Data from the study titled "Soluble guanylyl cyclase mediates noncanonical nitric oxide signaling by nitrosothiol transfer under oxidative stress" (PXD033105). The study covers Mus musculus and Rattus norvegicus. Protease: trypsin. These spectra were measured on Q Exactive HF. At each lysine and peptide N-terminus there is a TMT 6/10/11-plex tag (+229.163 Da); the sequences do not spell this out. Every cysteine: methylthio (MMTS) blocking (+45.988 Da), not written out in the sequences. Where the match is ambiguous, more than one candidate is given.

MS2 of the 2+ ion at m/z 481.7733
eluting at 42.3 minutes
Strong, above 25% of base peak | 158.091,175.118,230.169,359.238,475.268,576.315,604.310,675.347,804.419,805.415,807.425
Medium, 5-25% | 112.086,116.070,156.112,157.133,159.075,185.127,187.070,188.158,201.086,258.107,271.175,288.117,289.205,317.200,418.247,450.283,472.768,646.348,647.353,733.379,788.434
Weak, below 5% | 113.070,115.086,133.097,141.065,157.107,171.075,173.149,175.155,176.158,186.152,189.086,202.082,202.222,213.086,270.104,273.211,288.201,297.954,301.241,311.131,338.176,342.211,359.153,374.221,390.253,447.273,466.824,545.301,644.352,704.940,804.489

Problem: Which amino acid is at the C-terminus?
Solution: Residue: arginine (R).

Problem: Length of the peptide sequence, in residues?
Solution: The peptide is 7 residues long.

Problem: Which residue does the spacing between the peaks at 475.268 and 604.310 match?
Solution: The spacing of 129.042 matches glutamate (E), whose residue mass is 129.043.

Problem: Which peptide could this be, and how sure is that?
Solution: STGEAIR
Conf.: confident

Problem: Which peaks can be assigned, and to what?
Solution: y1 175.12; y2 288.20; y3 359.24; y5 545.30; y6 646.35; b1 317.20; b2 418.25; b3 475.27; b4 604.31; b5 675.35; b6 788.43; y1-H2O 157.11; y1-NH3 158.09; y2-NH3 271.18; y3-NH3 342.21; a1 289.21; a2 390.25; a3 447.27; a4 576.32; a5 647.35; precursor-H2O++ 472.77; internal-TG-H2O 141.07; internal-AI-CO 157.13; internal-TG 159.08; internal-AI 185.13; internal-GE 187.07; internal-EA 201.09; internal-GEA 258.11; internal-TGE-H2O 270.10; internal-TGE 288.12; internal-TGEA 359.15; Imm-R-NH3 112.09; intact tag 230.17

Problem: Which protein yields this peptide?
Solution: T-complex protein 1 subunit alpha (Tcp1, P28480, Rattus norvegicus), residues 12 to 18; number of other genes with the same peptide: 1.

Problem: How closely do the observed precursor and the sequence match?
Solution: Since the calculated m/z is 481.7771, the error works out to -7.8 ppm.

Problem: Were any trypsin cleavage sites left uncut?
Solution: Zero missed sites.

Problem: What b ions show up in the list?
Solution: b1, b2, b3, b4, b5 and b6.